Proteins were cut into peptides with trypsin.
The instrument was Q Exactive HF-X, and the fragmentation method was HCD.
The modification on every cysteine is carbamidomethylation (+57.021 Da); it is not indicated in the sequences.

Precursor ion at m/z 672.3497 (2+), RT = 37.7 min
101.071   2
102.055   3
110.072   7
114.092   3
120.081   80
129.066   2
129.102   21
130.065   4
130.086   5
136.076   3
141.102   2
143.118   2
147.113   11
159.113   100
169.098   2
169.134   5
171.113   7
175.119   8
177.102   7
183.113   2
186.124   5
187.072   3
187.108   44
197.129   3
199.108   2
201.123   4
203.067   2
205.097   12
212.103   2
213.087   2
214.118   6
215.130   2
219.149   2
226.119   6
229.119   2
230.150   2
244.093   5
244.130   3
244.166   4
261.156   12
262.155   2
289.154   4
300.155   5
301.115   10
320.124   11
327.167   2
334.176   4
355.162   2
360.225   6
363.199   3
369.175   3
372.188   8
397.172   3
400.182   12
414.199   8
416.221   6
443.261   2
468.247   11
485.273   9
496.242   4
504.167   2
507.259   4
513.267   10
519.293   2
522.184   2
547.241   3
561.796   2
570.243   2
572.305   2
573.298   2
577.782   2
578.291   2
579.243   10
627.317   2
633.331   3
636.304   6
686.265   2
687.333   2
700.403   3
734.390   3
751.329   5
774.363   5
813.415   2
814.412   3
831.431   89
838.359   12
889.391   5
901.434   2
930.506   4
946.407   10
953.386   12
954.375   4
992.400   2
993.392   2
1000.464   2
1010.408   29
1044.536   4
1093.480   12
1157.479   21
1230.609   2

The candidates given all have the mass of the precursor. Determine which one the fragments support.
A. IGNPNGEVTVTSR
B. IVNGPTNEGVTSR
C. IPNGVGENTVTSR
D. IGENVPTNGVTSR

Option: D; peptide: IGENVPTNGVTSR.

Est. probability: 99%
Assigned peaks:
- imm(E), 102.055
- a2, 143.118
- b2, 171.113
- y1, 175.119
- y2, 262.155
- b3, 300.155
- int(GEN), 301.115
- y3, 363.199
- int(TNGV), 372.188
- b4-17, 397.172
- int(GENV), 400.182
- b4, 414.199
- y8^2+, 416.221
- a5, 485.273
- b5-17, 496.242
- b5, 513.267
- y5, 519.293
- y11-18^2+, 578.291
- y6, 633.331
- y7, 734.390
- y8-18, 813.415
- y8-17, 814.412
- y8, 831.431
- y9, 930.506
- y10, 1044.536
- y12, 1230.609
Probably co-isolated: SVFGDSDEM[+15.9949]VNK, charge 2, m/z 672.29; its peaks: y1 147.113, b2 187.108, y2 261.156, b3 334.176, y3 360.225, y4 507.259, y5 636.304, y6 751.329, y7 838.359, y8 953.386, y9 1010.408, y10 1157.479